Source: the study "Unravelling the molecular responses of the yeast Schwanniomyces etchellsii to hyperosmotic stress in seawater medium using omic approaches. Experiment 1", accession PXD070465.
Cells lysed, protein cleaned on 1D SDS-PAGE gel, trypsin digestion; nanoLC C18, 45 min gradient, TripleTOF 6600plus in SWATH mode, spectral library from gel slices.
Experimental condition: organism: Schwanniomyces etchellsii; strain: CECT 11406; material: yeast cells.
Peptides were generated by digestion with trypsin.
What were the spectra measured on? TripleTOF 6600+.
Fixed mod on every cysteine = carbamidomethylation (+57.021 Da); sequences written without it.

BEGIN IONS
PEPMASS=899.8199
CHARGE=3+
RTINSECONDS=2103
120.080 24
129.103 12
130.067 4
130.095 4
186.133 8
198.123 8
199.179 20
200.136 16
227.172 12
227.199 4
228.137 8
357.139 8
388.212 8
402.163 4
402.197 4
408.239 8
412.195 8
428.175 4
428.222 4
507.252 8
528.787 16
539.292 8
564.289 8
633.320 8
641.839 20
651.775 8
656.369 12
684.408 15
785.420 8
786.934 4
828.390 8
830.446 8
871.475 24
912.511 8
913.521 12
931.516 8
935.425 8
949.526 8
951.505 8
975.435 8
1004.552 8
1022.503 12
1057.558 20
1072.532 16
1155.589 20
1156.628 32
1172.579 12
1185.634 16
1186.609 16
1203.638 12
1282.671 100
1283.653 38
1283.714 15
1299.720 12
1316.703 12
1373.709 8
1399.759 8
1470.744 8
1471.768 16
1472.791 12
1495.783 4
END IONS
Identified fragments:
m/z 871.475: y8
m/z 1057.558: y9 +W
m/z 1282.671: y11 +PQ
m/z 641.839: y11^2+
m/z 1186.609: y21^2+
m/z 227.172: b2 +LL
m/z 1203.638: b11
m/z 129.103: y1-18
m/z 633.320: y11-17^2+
m/z 199.179: a2
m/z 402.197: int NSVT
m/z 412.195: int PQW
m/z 120.080: immonium F
Potential peptides:
1. LLVQNSVTNSFLVPQWGGVHIFNK (0.90)
Theoretical neutral mass: 2696.4439 Da; Error: -2.2 ppm; Matched intensity: 36%; Stretches of unproven order: Q4-F11, L12-V13, P14-Q15, G17-K24